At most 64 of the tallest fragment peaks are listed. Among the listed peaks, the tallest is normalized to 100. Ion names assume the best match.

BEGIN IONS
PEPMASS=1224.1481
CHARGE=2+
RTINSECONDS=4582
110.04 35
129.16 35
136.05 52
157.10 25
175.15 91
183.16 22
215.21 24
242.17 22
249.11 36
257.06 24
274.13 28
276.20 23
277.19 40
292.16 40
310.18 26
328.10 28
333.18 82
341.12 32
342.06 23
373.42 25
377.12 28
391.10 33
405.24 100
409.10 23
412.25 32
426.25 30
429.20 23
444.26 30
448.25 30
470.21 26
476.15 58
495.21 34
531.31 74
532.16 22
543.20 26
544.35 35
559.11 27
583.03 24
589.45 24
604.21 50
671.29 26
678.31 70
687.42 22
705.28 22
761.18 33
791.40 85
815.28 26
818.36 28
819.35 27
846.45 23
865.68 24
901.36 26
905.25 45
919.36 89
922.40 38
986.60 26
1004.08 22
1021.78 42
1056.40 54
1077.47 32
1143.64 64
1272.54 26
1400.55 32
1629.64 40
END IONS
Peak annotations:
mz,ion
175.15,y1+
274.13,y2+
373.42,y3+
444.26,y4+
531.31,y5+
678.31,y6+
791.40,y7+
1056.40,y9+
1143.64,y10+
1272.54,y11+
1400.55,y12+
1629.64,y14+
815.28,y14++
922.40,y16++
986.60,y17++
277.19,b2+
405.24,b3+
476.15,b4+
604.21,b5+
705.28,b6+
818.36,b7+
157.10,y1-H2O+
257.06,y2-NH3+
426.25,y4-H2O+
687.42,b6-H2O+
249.11,a2+
377.12,a3+
901.36,b8-H2O+ or y8-H2O+
919.36,y8+ or b8+
110.04,H immonium
136.05,Y immonium
532.16,y5+ isotope
Possible identities: {"LYQAQTLTQQESHQLFSAVVR": 0.90}
Modifications: none
Molecular formula: C108H171N31O34
Calculated monoisotopic mass: 2446.2605 Da
Precursor error: +8.6 ppm
Explained intensity: 59%
Precursor neutral mass: 2446.282 Da
Order taken from the database: L1-Y2, T8-Q9, H13-Q14

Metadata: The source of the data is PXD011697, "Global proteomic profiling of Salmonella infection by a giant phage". Species: Salmonella phage SPN3US. Sample conditions: material: cells; medium: M9CA medium with glucose. Digestion of the proteins employed trypsin. Instrument = Orbitrap Fusion Lumos. Low-resolution MS/MS; allow 0.5 m/z on fragment masses.